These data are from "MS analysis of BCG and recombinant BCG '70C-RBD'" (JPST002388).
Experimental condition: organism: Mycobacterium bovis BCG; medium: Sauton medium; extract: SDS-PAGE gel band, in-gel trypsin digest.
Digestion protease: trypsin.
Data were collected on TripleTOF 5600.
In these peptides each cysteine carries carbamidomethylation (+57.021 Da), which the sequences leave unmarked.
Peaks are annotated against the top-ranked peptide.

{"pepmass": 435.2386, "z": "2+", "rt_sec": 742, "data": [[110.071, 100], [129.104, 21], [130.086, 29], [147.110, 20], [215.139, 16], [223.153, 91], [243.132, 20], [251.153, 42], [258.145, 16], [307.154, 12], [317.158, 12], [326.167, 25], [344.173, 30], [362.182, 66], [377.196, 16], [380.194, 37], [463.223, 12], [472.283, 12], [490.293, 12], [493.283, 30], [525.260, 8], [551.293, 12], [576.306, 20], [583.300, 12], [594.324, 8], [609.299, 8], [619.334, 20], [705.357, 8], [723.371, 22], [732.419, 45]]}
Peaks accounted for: {"110.071": "imm(H)", "129.104": "y1-H2O", "130.086": "y1-NH3", "147.110": "y1", "215.139": "int. LT", "223.153": "a2", "251.153": "b2", "258.145": "y2-H2O", "362.182": "b6++", "377.196": "y3", "380.194": "b3", "472.283": "y4-H2O", "490.293": "y4", "493.283": "b4", "576.306": "b5-H2O", "594.324": "b5", "619.334": "y5", "705.357": "b6-H2O", "723.371": "b6", "732.419": "y6"}
Hits:
1) HLELTEK: 99%
Elemental formula: C38H64N10O13 | Calculated mass: 868.4654 Da | Intensity explained: 81% | Stretches of unproven order: none